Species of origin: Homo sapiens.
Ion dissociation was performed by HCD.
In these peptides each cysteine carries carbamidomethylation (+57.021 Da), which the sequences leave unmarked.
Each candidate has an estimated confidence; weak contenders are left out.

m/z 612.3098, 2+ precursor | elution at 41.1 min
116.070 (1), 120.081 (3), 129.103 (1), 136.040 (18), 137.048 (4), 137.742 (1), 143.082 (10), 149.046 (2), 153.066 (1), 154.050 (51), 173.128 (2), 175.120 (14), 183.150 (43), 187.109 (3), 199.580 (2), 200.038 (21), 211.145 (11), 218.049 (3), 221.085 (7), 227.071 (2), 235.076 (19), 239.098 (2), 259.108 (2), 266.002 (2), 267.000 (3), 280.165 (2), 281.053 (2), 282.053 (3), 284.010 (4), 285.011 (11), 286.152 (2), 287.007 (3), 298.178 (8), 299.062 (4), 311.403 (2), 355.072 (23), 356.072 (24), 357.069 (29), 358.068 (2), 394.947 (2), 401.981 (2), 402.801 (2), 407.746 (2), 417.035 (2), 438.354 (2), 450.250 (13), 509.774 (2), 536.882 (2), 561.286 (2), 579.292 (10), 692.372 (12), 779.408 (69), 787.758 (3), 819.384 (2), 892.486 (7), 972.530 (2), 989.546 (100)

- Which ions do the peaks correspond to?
  y1: 175.120
y3: 450.250
y4: 579.292
y5: 692.372
y6: 779.408
y7: 892.486
y8: 989.546
b2: 235.076
y2-NH3: 286.152
y4-H2O: 561.286
internal-PI-CO: 183.150
internal-PI: 211.145
internal-PIS-H2O: 280.165
internal-PIS: 298.178
immonium F: 120.081

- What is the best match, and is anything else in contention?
  #1 SM(+15.99)PISIEFQR | confident

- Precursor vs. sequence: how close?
  The calculated m/z is 612.3081, so the error is +2.8 ppm.